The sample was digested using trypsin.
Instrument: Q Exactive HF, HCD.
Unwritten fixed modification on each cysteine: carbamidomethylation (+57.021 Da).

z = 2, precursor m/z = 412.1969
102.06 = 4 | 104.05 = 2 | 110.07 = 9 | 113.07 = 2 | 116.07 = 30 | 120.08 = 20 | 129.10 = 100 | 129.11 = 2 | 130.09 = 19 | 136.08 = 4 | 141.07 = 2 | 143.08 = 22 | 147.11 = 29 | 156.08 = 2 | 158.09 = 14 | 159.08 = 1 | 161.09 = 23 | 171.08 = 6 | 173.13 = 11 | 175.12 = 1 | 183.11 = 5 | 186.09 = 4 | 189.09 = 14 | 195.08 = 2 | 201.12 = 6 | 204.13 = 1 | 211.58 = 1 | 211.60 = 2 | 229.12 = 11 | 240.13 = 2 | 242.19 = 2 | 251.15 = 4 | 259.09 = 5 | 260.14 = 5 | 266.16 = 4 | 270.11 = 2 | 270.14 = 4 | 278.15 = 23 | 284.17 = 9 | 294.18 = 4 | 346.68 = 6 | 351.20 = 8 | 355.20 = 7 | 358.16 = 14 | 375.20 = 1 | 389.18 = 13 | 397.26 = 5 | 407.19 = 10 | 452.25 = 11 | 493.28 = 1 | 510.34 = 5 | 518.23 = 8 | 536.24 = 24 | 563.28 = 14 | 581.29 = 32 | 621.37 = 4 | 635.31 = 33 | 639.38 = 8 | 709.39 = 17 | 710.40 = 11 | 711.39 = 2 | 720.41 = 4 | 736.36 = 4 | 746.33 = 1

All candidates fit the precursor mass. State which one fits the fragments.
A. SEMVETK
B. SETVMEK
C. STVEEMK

Choice C, STVEEMK. Matched fragment ions of the b and y series: 2 for A, 3 for B and 7 for C.

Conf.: very strong, 99%
What each peak is: 102.06 is E immonium, 104.05 is M immonium, 129.10 is y1-H2O, 130.09 is y1-NH3, 147.11 is y1, 161.09 is a2, 171.08 is b2-H2O, 189.09 is b2, 260.14 is y2-H2O, 270.14 is b3-H2O, 278.15 is y2, 358.16 is int(VEE), 389.18 is y3-H2O, 407.19 is y3, 518.23 is y4-H2O, 536.24 is y4, 635.31 is y5, 736.36 is y6